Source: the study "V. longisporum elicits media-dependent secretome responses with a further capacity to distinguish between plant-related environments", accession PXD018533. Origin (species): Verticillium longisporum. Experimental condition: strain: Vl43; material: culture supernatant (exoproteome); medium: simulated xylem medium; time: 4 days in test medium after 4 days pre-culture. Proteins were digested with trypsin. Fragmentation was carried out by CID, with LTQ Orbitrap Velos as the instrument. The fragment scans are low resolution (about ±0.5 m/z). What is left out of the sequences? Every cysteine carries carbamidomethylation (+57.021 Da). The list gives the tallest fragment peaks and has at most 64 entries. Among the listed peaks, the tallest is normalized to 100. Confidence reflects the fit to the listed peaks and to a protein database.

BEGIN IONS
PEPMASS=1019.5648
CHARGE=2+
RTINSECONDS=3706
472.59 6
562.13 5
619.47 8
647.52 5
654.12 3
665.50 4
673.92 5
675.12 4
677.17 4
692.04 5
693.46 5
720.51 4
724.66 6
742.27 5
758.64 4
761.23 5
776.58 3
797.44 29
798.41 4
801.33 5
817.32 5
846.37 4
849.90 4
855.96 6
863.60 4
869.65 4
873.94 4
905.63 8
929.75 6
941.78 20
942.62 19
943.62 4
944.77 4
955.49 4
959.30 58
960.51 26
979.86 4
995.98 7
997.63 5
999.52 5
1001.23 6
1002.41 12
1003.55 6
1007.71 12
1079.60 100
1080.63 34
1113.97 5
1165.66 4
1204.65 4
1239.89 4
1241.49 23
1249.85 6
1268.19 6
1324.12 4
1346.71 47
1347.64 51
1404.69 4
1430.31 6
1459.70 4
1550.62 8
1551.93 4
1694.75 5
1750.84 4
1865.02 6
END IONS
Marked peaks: 797.44 = y7, 1079.60 = y10, 1249.85 = y12, 1346.71 = y13, 673.92 = y13^2, 1550.62 = y15, 846.37 = b8, 959.30 = b9, 1241.49 = b12, 1750.84 = b17, 798.41 = y7 iso1, 1080.63 = y10 iso1
Proposed sequence: LNIFGFPGIPGQPQNLGLR, probability 0.99
Monoisotopic mass: 2037.1160 Da; Intensity explained: 47%